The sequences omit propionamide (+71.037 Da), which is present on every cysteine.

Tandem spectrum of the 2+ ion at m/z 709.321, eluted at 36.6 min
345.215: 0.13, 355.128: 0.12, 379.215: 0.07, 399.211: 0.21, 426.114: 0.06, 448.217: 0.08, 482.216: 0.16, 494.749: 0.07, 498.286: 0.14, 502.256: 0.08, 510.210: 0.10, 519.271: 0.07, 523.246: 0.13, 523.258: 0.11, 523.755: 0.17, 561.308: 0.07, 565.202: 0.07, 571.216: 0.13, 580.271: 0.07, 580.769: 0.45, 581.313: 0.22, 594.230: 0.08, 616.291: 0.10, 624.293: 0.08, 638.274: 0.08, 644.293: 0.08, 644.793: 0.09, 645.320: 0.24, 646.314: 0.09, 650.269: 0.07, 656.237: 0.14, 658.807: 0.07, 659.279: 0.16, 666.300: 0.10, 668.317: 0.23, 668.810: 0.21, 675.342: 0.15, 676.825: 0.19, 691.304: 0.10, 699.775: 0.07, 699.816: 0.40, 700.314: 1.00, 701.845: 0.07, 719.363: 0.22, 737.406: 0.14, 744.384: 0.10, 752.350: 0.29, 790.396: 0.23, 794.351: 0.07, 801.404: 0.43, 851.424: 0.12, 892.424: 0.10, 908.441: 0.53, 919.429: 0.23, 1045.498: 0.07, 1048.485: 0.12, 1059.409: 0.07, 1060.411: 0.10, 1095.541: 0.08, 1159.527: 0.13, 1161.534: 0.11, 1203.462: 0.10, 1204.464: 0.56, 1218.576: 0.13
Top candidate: WADHGVQACFGR
Probability: 0.99
Other candidates: none
Mods: only the fixed ones
Explained intensity: 31%
Cleavages seen: 8 of 11
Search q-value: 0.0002
Precursor neutral mass: 1416.627 Da
Residues the ladder does not order: A8-C9, F10-R12
Peak labels: 379.22 -> y3, 624.29 -> y5, 752.35 -> y6, 851.42 -> y7, 908.44 -> y8, 1045.50 -> y9, 523.26 -> y9++, 580.77 -> y10++, 616.29 -> y11++, 510.21 -> b4, 666.30 -> b6, 794.35 -> b7, 482.22 -> a4, 700.31 -> prec-H2O++

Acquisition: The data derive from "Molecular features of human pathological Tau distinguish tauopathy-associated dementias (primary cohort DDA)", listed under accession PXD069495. The biological source of the sample is Homo sapiens. Conditions of this sample: material: cerebral cortex; clinical group: chronic traumatic encephalopathy; extract: sarkosyl-insoluble fraction. The protein sample was treated with trypsin for digestion. Recorded on timsTOF Pro.